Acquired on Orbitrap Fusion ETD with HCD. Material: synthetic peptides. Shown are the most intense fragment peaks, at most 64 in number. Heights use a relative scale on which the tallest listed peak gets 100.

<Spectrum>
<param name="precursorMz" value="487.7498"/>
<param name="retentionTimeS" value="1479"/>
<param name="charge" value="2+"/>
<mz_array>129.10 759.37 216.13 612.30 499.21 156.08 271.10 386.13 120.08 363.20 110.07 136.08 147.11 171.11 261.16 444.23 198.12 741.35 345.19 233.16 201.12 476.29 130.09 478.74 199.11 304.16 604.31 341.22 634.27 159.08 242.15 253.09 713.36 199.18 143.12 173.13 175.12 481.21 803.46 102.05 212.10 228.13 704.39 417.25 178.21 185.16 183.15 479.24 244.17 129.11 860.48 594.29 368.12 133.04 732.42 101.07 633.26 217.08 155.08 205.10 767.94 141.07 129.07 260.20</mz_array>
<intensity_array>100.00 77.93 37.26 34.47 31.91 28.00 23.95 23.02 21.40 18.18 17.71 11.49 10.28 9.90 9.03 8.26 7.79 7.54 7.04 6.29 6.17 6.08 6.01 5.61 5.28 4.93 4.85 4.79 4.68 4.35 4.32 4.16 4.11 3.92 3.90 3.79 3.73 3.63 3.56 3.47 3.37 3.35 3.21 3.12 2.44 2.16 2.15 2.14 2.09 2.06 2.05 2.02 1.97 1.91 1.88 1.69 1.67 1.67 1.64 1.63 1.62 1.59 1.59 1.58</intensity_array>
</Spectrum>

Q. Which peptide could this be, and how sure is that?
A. SKFIIDDH 99%

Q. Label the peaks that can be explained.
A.
156.08: y1
271.10: y2
386.13: y3
499.21: y4
612.30: y5
759.37: y6
444.23: y7^2
216.13: b2
363.20: b3
476.29: b4
704.39: b6
253.09: y2-18
368.12: y3-18
481.21: y4-18
594.29: y5-18
741.35: y6-18
198.12: b2-18
199.11: b2-17
345.19: b3-18
478.74: precursor-18^2
479.24: precursor-17^2
233.16: int. FI-28
261.16: int. FI
110.07: immonium H
120.08: immonium F

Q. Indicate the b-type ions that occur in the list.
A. b2, b3, b4 and b6.

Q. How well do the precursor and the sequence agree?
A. The expected m/z is 487.7507, making the error -1.9 ppm.